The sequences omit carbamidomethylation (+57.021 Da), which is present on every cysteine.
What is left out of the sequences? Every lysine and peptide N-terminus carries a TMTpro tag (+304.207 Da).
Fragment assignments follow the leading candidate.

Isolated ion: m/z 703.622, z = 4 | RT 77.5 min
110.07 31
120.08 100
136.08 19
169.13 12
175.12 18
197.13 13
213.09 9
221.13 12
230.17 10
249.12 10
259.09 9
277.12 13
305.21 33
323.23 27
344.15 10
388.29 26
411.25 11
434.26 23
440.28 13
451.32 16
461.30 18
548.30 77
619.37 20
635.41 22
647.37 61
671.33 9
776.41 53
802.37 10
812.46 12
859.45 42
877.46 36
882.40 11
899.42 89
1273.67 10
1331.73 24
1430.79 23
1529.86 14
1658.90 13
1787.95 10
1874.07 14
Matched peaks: 110.07: imm H, 120.08: imm F, 175.12: y1+, 221.13: TF-CO internal, 249.12: TF internal, 259.09: EE internal, 277.12: FE internal, 305.21: whole tag, 411.25: y3+, 434.26: b1+, 548.30: b2+, 619.37: a3+, 647.37: b3+, 671.33: y5+, 776.41: b4+, 802.37: y6+, 859.45: b5-H2O+, 877.46: b5+, 882.40: y7-NH3+, 899.42: y7+, 1331.73: y8+, 1430.79: y9+, 1529.86: y10+, 1658.90: y11+, 1787.95: y12+
Call: ENVETFEEVVKPMMEHVR
Match confidence: almost certain
Also possible: none in contention
Modified residues: only the fixed ones | Formula: C111[13C]14H201N27[15N]4O37S2 | Calculated monoisotopic mass: 2810.4592 Da | Explained intensity: 77% | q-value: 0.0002 | Protein: Hamartin (Tsc1, Q9Z136) | Location: 211-228 | Taxon: Rattus norvegicus

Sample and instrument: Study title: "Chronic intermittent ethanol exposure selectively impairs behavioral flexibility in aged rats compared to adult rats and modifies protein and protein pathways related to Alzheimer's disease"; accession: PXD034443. Organism(s): Rattus norvegicus. enzyme=trypsin. Spectrometer: Q Exactive HF.